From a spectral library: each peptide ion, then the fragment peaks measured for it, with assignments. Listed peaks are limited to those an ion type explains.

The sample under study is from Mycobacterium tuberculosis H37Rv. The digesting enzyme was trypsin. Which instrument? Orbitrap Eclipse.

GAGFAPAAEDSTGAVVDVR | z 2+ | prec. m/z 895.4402
120.0808   210 <F immonium>, 158.0927   61 <a3>, 175.1185   238 <y1>, 186.0877   119 <b3>, 240.1344   184 <int. APA>, 274.1878   1000 <y2>, 305.1617   183 <a4>, 333.1552   79 <b4>, 369.1794   101 <int. PAAE>, 389.2135   86 <y3>
484.2046   99 <int. PAAED>, 693.8499   214 <y14++>, 715.4126   130 <y7>, 816.4517   144 <y8>, 903.4877   350 <y9>, 1018.5143   235 <y10>, 1147.5588   226 <y11>, 1218.5973   287 <y12>, 1289.6348   151 <y13>, 1386.6854   796 <y14>
Conf.: 0.99

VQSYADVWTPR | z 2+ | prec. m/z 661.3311
136.0753   55 <Y immonium>, 158.0925   15 <y1-NH3>, 175.1186   94 <y1>, 198.0875   19 <int. QS-H2O>, 200.1392   19 <a2>, 211.1074   137 <b2-NH3>, 216.0975   24 <int. QS>, 223.1070   34 <int. SY-CO>, 228.1339   227 <b2>, 251.1017   19 <int. SY>
255.1448   30 <y2-NH3>, 272.1715   130 <y2>, 297.1566   66 <b3-H2O>, 315.1665   71 <b3>, 350.1339   15 <int. YAD>, 373.2201   79 <y3>, 437.1678   19 <int. SYAD>, 559.3004   146 <y4>, 602.7916   76 <y10-H2O++>, 658.3685   278 <y5>
773.3949   185 <y6>, 844.4323   239 <y7>, 1007.4968   206 <y8>, 1076.5232   49 <y9-H2O>, 1094.5264   1000 <y9>, 1205.5619   93 <y10-NH3>
Conf.: 0.99